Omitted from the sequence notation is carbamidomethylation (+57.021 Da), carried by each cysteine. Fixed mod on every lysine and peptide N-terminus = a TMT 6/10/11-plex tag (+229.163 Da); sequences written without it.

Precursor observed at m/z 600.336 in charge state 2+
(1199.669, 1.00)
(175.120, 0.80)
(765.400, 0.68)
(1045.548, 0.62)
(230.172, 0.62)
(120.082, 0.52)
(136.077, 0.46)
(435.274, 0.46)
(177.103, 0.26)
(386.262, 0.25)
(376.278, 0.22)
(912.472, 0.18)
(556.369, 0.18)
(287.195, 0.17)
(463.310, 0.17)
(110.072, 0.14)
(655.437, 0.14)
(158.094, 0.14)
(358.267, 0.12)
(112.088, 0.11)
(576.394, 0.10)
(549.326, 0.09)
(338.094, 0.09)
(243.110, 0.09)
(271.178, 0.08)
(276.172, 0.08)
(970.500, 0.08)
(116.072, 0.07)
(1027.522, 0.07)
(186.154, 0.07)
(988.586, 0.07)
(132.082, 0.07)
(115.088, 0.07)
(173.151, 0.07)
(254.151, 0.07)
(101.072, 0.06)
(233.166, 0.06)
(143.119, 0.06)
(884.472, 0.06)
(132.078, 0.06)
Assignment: GVYTDFLR, very strong
Modified residues: only the fixed ones; Chemical formula: C53[13C]4H87N12[15N]O15; Explained intensity: 66%; Bond coverage: 6 of 7; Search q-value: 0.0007; Protein: Phenylalanine--tRNA ligase alpha subunit (pheS, Q0KBY9); Location: 240-247; Species: Cupriavidus necator; Order not fixed by the main ion series: T4-D5
Identified fragments: 175.120 is y_1 +R, 435.274 is y_3 +FL, 287.195 is b_1 +G, 386.262 is b_2 +V, 549.326 is b_3 +Y, 765.400 is b_5 +TD, 912.472 is b_6 +F, 158.094 is y_1-NH3, 271.178 is y_2-NH3, 358.267 is a_2, 884.472 is a_6, 1199.669 is precursor, 112.088 is Imm-R-NH3, 120.082 is Imm-F, 136.077 is Imm-Y, 230.172 is cleaved tag

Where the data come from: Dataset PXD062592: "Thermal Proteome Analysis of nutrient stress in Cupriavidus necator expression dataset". The origin of the sample is Cupriavidus necator H16. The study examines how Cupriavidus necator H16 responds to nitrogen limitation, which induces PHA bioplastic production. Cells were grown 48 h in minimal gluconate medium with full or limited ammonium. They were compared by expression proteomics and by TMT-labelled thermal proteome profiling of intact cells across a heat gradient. Sample conditions: strain: H16; material: cells. Cleavage enzyme: trypsin. Instrument of acquisition: Q Exactive. Note that fragments of known charge are reported as if singly charged.